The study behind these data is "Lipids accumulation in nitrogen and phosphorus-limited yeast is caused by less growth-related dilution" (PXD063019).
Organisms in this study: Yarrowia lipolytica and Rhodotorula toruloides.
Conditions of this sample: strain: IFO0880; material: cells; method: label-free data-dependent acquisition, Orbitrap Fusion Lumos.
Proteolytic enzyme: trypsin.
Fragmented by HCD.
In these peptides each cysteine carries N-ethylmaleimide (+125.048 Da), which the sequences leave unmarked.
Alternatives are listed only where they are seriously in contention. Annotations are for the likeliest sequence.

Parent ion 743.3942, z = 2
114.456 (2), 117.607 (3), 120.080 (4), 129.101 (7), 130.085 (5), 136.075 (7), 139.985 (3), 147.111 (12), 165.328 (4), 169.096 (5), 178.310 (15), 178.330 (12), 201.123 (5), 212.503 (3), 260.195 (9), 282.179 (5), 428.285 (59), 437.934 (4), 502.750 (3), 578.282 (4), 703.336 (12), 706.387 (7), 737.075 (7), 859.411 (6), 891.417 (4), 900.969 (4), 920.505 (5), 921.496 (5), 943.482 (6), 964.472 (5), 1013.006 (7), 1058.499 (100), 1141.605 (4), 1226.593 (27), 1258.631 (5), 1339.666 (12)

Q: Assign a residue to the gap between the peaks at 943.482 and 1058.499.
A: The spacing of 115.017 matches aspartate (D), whose residue mass is 115.027.

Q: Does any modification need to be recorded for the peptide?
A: No, there is none to report.

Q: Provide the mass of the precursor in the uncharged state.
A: 1484.774 Da [(m/z − 1.00728) × 2].

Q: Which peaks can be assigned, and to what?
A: 147.111 -> y1+ +K; 260.195 -> y2+ +I; 428.285 -> y4+ +PA; 1258.631 -> y10+; 943.482 -> b7+; 1058.499 -> b8+ +D; 578.282 -> b9++ +P; 1226.593 -> b10+ +A; 1339.666 -> b11+ +I; 129.101 -> y1-H2O+; 130.085 -> y1-NH3+; 169.096 -> PA internal; 282.179 -> PAI internal

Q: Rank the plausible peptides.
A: ARWTEWLDPAIK, probability 99%

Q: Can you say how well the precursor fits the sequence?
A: The deviation from the calculated m/z of 743.3961 is -2.5 ppm.

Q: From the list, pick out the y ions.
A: y1, y2, y4 and y10.